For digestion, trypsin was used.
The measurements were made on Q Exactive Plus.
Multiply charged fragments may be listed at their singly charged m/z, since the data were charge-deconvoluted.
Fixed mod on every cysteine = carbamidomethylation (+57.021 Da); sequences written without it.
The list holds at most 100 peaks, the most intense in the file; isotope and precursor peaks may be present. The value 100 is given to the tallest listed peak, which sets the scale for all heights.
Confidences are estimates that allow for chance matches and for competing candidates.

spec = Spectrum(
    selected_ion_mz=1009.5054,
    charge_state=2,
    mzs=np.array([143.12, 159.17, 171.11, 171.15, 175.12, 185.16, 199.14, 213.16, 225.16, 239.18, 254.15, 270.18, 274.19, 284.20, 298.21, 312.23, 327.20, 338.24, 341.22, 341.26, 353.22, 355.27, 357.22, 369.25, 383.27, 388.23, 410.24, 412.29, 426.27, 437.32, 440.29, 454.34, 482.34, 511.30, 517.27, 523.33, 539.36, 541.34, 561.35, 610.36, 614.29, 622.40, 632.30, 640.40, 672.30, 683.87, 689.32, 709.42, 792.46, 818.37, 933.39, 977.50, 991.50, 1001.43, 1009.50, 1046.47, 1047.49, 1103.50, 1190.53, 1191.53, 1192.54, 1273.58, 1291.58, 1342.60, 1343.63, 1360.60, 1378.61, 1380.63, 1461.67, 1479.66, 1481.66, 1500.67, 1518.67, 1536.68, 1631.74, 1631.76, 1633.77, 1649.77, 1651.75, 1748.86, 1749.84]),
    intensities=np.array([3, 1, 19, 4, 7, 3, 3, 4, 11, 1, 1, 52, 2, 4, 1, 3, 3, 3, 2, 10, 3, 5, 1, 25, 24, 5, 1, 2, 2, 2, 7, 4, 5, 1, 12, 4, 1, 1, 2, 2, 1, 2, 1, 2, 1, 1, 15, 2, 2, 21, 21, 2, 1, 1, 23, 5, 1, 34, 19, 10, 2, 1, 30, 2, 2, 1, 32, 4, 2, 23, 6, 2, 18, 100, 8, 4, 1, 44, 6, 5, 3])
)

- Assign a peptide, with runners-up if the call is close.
  VAVVLGTSTSGLDEGDENVR [0.99]

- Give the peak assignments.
  1536.68 y15, 270.18 b3, 1649.77 y16, 1103.50 y10, 1378.61 y13, 1291.58 y12, 369.25 b4, 383.27 internal AVVL, 1479.66 y14, 818.37 y7, 933.39 y8, 171.11 b2, 1190.53 y11, 1518.67 y15-H2O, 689.32 y6, 517.27 y4, 341.26 a4, 1631.74 y16-H2O, 175.12 y1, 1046.47 y9, 388.23 y3, 482.34 b5, 454.34 a5, 213.16 internal VL, 171.15 internal VV-CO, 312.23 internal VVL, 143.12 a2, 185.16 internal VL-CO, 199.14 internal VV, 622.40 b7-H2O, 274.19 y2, 709.42 b8-H2O, 640.40 b7, 539.36 b6, 1360.60 y13-H2O, 672.30 y6-NH3, 1273.58 y12-H2O, 632.30 y5, 614.29 y5-H2O

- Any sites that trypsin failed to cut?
  The peptide contains none.

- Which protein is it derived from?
  Beta-ketoacyl-[acyl-carrier-protein] synthase family protein (HWQ14_06375, A0A7H8UD34), residues 95 to 114.

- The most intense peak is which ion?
  m/z 1536.68 is assigned as y15, that is, the last 15 residues (GTSTSGLDEGDENVR), charge 1+.